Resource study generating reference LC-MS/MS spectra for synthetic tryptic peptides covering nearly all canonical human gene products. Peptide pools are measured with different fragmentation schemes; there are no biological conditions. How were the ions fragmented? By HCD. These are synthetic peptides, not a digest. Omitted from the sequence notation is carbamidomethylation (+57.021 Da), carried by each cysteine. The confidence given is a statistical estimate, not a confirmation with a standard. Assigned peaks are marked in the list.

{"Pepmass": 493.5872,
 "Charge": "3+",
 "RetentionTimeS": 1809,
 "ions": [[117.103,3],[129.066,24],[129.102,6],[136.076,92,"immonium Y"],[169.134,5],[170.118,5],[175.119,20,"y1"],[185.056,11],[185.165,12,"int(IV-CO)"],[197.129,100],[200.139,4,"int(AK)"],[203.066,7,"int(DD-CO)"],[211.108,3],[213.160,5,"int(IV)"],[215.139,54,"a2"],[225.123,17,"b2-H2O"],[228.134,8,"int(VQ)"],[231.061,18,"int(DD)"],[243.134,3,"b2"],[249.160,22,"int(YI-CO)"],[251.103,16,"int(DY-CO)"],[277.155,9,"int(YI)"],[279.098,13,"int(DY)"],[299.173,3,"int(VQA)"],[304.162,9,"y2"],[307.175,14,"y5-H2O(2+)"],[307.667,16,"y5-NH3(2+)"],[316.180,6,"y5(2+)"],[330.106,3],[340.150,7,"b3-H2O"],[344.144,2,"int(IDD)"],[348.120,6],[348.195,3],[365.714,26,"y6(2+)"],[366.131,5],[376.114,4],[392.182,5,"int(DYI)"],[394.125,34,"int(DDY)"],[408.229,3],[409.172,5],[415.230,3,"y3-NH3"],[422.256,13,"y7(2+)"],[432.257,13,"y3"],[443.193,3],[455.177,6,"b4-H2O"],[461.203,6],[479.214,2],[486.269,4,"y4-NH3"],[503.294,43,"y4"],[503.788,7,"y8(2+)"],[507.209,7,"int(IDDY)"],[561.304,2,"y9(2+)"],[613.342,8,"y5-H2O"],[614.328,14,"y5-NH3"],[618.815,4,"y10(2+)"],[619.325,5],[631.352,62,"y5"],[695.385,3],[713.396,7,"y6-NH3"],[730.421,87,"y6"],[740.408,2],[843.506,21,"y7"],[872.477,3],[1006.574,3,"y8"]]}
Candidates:
1) EIDDYIVQAKER: 99%
Theoretical neutral mass: 1477.7413 Da | Neutral mass: 1477.740 Da | Order not fixed by the main ion series: E1-I2